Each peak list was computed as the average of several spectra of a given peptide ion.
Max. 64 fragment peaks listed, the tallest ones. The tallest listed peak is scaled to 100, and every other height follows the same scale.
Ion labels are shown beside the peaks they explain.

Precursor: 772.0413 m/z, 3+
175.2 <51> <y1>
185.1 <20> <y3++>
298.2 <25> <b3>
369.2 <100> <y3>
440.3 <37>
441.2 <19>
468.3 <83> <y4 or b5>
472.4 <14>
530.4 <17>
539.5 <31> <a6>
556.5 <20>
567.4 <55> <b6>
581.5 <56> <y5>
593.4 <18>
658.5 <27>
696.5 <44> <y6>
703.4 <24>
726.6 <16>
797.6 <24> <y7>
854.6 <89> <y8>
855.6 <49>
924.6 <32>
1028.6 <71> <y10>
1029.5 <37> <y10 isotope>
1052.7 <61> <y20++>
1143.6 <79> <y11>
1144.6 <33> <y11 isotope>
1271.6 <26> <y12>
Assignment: PISGLVQC[+57.0215]STQDSSGTDLVGHR
Probability: 99%
Chemical formula: C94H156N30O36S
Calculated monoisotopic mass: 2313.1019 Da
Share of listed intensity explained: 76%
Bonds covered: 12 of 21

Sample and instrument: Sample: Zea mays. The peptide ions were fragmented by HCD. The fragment scans are low resolution (about ±0.5 m/z).